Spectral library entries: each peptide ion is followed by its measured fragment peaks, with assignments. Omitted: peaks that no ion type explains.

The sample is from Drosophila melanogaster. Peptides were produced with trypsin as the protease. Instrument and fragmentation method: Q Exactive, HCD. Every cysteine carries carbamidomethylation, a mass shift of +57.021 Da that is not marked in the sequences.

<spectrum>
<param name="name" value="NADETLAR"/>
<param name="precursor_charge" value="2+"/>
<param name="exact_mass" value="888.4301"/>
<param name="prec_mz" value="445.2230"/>
<msms>
  <Peak mz="102.06" relInt="246" annotation="E immonium"/>
  <Peak mz="112.09" relInt="155" annotation="R-NH3 immonium"/>
  <Peak mz="158.09" relInt="953" annotation="a2"/>
  <Peak mz="169.06" relInt="154" annotation="b2-NH3"/>
  <Peak mz="175.12" relInt="999" annotation="y1"/>
  <Peak mz="186.09" relInt="194" annotation="b2"/>
  <Peak mz="229.13" relInt="191" annotation="y2-NH3"/>
  <Peak mz="246.15" relInt="274" annotation="y2"/>
  <Peak mz="346.12" relInt="136" annotation="internal DET"/>
  <Peak mz="359.24" relInt="254" annotation="y3"/>
  <Peak mz="460.29" relInt="345" annotation="y4"/>
  <Peak mz="571.32" relInt="131" annotation="y5-H2O"/>
  <Peak mz="589.34" relInt="335" annotation="y5"/>
  <Peak mz="704.36" relInt="722" annotation="y6"/>
</msms>
</spectrum>
Match probability: 0.99

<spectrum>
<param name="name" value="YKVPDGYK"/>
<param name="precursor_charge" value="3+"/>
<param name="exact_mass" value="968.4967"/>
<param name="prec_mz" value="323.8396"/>
<msms>
  <Peak mz="129.10" relInt="999" annotation="y1-H2O"/>
  <Peak mz="130.09" relInt="270" annotation="y1-NH3"/>
  <Peak mz="136.08" relInt="683" annotation="Y immonium"/>
  <Peak mz="147.11" relInt="306" annotation="y1"/>
  <Peak mz="270.11" relInt="65" annotation="internal PDG"/>
  <Peak mz="275.14" relInt="57" annotation="b2-NH3"/>
  <Peak mz="292.17" relInt="109" annotation="b2"/>
  <Peak mz="310.18" relInt="45" annotation="y2"/>
  <Peak mz="367.20" relInt="133" annotation="y3"/>
  <Peak mz="373.22" relInt="39" annotation="b3-H2O"/>
  <Peak mz="391.24" relInt="116" annotation="b3"/>
  <Peak mz="433.17" relInt="22" annotation="internal PDGY"/>
  <Peak mz="464.22" relInt="31" annotation="y4-H2O"/>
  <Peak mz="482.23" relInt="64" annotation="y4"/>
  <Peak mz="561.26" relInt="34" annotation="y5-H2O"/>
  <Peak mz="579.28" relInt="94" annotation="y5"/>
</msms>
</spectrum>
Match probability: 0.99

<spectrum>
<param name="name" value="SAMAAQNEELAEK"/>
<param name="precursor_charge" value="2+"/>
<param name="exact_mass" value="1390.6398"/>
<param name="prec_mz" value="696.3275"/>
<msms>
  <Peak mz="102.06" relInt="155" annotation="E immonium"/>
  <Peak mz="104.05" relInt="999" annotation="M immonium"/>
  <Peak mz="129.10" relInt="249" annotation="y1-H2O"/>
  <Peak mz="130.09" relInt="110" annotation="y1-NH3"/>
  <Peak mz="131.08" relInt="269" annotation="a2"/>
  <Peak mz="147.11" relInt="201" annotation="y1"/>
  <Peak mz="159.08" relInt="399" annotation="b2"/>
  <Peak mz="258.15" relInt="213" annotation="y2-H2O"/>
  <Peak mz="290.12" relInt="332" annotation="b3"/>
  <Peak mz="347.19" relInt="196" annotation="y3"/>
  <Peak mz="355.12" relInt="160" annotation="internal NEE-H2O"/>
  <Peak mz="373.14" relInt="214" annotation="internal NEE"/>
  <Peak mz="460.28" relInt="180" annotation="y4"/>
  <Peak mz="832.40" relInt="163" annotation="y7"/>
  <Peak mz="1031.50" relInt="176" annotation="y9"/>
</msms>
</spectrum>
Match probability: 0.99

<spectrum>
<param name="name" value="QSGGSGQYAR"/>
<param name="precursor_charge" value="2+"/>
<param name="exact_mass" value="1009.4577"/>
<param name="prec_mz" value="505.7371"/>
<msms>
  <Peak mz="101.07" relInt="283" annotation="a1"/>
  <Peak mz="112.09" relInt="99" annotation="R-NH3 immonium"/>
  <Peak mz="117.07" relInt="131" annotation="internal SG-CO"/>
  <Peak mz="136.08" relInt="326" annotation="Y immonium"/>
  <Peak mz="145.06" relInt="199" annotation="internal SG"/>
  <Peak mz="158.09" relInt="268" annotation="y1-NH3"/>
  <Peak mz="175.12" relInt="999" annotation="y1"/>
  <Peak mz="184.07" relInt="122" annotation="internal SGG-H2O"/>
  <Peak mz="186.09" relInt="149" annotation="internal GQ"/>
  <Peak mz="188.10" relInt="105" annotation="a2"/>
  <Peak mz="198.09" relInt="348" annotation="b2-H2O"/>
  <Peak mz="199.07" relInt="284" annotation="b2-NH3"/>
  <Peak mz="202.08" relInt="120" annotation="internal SGG"/>
  <Peak mz="207.11" relInt="95" annotation="internal YA-CO"/>
  <Peak mz="216.10" relInt="100" annotation="b2"/>
  <Peak mz="229.13" relInt="93" annotation="y2-NH3"/>
  <Peak mz="235.11" relInt="94" annotation="internal YA"/>
  <Peak mz="246.16" relInt="339" annotation="y2"/>
  <Peak mz="255.11" relInt="101" annotation="b3-H2O"/>
  <Peak mz="256.09" relInt="108" annotation="b3-NH3"/>
  <Peak mz="273.12" relInt="96" annotation="b3"/>
  <Peak mz="349.15" relInt="81" annotation="internal GQY"/>
  <Peak mz="392.19" relInt="208" annotation="y3-NH3"/>
  <Peak mz="409.22" relInt="455" annotation="y3"/>
  <Peak mz="496.73" relInt="154" annotation="p-H2O++"/>
  <Peak mz="520.25" relInt="160" annotation="y4-NH3"/>
  <Peak mz="537.28" relInt="143" annotation="y4"/>
  <Peak mz="577.27" relInt="100" annotation="y5-NH3"/>
  <Peak mz="584.24" relInt="111" annotation="b7-H2O"/>
  <Peak mz="594.30" relInt="580" annotation="y5"/>
  <Peak mz="681.34" relInt="326" annotation="y6"/>
  <Peak mz="738.36" relInt="242" annotation="y7"/>
  <Peak mz="778.35" relInt="89" annotation="y8-NH3"/>
  <Peak mz="795.37" relInt="675" annotation="y8"/>
  <Peak mz="882.41" relInt="337" annotation="y9"/>
</msms>
</spectrum>
Match probability: 0.99